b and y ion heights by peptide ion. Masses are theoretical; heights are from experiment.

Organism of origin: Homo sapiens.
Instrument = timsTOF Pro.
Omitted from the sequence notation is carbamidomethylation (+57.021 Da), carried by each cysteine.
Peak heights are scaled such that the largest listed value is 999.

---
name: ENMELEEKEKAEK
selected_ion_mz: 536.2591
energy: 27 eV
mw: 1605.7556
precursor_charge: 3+
msms:
- productMz: 244.09
  intensity: 386
  ion: "b2"
- productMz: 347.19
  intensity: 382
  ion: "y3"
- productMz: 375.13
  intensity: 368
  ion: "b3"
- productMz: 431.24
  intensity: 599
  ion: "y7²⁺"
- productMz: 475.29
  intensity: 151
  ion: "y4"
- productMz: 495.76
  intensity: 533
  ion: "y8²⁺"
- productMz: 504.18
  intensity: 42
  ion: "b4"
- productMz: 552.30
  intensity: 999
  ion: "y9²⁺"
- productMz: 604.33
  intensity: 396
  ion: "y5"
- productMz: 616.82
  intensity: 377
  ion: "y10²⁺"
- productMz: 682.34
  intensity: 504
  ion: "y11²⁺"
- productMz: 730.83
  intensity: 278
  ion: "b12²⁺"
- productMz: 732.43
  intensity: 504
  ion: "y6"
- productMz: 739.36
  intensity: 254
  ion: "y12²⁺"
- productMz: 861.47
  intensity: 179
  ion: "y7"
- productMz: 990.51
  intensity: 273
  ion: "y8"
- productMz: 1103.59
  intensity: 221
  ion: "y9"
- productMz: 1232.64
  intensity: 335
  ion: "y10"

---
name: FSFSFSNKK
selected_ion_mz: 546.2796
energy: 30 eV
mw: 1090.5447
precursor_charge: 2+
msms:
- productMz: 275.21
  intensity: 699
  ion: "y2"
- productMz: 389.25
  intensity: 530
  ion: "y3"
- productMz: 469.21
  intensity: 530
  ion: "b4"
- productMz: 476.28
  intensity: 999
  ion: "y4"
- productMz: 623.35
  intensity: 661
  ion: "y5"
- productMz: 703.31
  intensity: 77
  ion: "b6"
- productMz: 710.38
  intensity: 991
  ion: "y6"
- productMz: 857.45
  intensity: 730
  ion: "y7"
- productMz: 944.48
  intensity: 792
  ion: "y8"

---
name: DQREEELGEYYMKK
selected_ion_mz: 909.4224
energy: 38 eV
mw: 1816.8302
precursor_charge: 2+
msms:
- productMz: 569.31
  intensity: 412
  ion: "y4"
- productMz: 787.32
  intensity: 477
  ion: "b6"
- productMz: 900.41
  intensity: 687
  ion: "b7"
- productMz: 918.44
  intensity: 999
  ion: "y7"
- productMz: 957.43
  intensity: 458
  ion: "b8"
- productMz: 1086.47
  intensity: 431
  ion: "b9"